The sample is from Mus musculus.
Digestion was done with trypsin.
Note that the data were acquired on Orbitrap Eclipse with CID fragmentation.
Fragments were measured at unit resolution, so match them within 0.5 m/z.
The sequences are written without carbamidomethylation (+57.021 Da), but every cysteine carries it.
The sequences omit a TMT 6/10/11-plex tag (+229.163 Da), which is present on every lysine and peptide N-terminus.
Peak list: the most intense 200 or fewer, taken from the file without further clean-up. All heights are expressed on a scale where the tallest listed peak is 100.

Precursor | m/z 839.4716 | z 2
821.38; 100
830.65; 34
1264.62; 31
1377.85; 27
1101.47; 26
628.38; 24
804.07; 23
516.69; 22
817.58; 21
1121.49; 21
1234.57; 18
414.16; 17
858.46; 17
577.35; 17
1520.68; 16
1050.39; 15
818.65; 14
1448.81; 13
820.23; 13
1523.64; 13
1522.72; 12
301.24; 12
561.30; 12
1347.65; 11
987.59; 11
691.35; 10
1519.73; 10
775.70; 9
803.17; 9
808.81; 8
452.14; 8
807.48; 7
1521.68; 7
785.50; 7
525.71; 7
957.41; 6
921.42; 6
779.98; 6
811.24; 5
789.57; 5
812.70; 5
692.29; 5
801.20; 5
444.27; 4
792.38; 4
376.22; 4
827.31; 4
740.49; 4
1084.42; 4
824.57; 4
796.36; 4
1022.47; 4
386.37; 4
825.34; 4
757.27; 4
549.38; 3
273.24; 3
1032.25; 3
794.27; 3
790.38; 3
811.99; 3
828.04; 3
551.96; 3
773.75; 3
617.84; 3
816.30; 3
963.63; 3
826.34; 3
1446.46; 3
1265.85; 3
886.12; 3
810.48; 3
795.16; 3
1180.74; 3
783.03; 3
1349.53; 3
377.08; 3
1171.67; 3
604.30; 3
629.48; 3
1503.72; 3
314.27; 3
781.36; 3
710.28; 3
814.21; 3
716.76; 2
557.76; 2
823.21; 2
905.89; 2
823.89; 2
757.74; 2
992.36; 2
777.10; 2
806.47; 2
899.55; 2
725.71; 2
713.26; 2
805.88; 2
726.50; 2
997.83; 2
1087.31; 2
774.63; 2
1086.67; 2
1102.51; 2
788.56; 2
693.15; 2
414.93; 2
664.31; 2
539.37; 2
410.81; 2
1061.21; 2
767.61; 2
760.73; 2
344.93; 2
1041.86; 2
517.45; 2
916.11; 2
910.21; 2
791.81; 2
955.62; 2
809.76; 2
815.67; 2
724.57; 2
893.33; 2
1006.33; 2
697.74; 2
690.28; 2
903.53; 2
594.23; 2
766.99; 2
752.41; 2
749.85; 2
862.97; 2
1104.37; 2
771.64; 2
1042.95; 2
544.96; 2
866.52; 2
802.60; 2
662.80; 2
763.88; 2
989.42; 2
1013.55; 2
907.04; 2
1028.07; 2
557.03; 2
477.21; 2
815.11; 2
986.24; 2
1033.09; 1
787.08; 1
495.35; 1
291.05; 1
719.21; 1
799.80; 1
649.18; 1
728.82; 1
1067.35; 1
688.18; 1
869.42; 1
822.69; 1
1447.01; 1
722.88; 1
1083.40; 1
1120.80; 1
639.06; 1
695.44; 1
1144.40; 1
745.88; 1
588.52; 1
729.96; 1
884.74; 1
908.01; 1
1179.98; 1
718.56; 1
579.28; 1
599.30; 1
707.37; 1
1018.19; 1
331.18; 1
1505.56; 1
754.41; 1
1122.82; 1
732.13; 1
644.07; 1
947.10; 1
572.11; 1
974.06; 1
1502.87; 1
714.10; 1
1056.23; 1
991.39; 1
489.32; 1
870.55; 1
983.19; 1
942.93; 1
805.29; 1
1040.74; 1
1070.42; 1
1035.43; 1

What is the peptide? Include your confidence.
ALYNETEALLVGR (0.99)

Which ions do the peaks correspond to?
830.65	p-H2O^2
1264.62	y_11
1377.85	y_12
1101.47	y_10
628.38	y_6
1121.49	b_8
1234.57	b_9
414.16	b_2
858.46	y_8
577.35	b_3
1050.39	b_7
820.23	b_5
301.24	b_1
1347.65	b_10
987.59	y_9
691.35	b_4
803.17	b_5-NH3
921.42	b_6
692.29	b_4 iso1
444.27	y_4
792.38	a_5
386.37	a_2
757.27	y_7
549.38	a_3
273.24	a_1
629.48	y_6 iso1
1503.72	b_12
1102.51	y_10 iso1

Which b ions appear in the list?
b1, b2, b3, b4, b5, b6, b7, b8, b9, b10 and b12.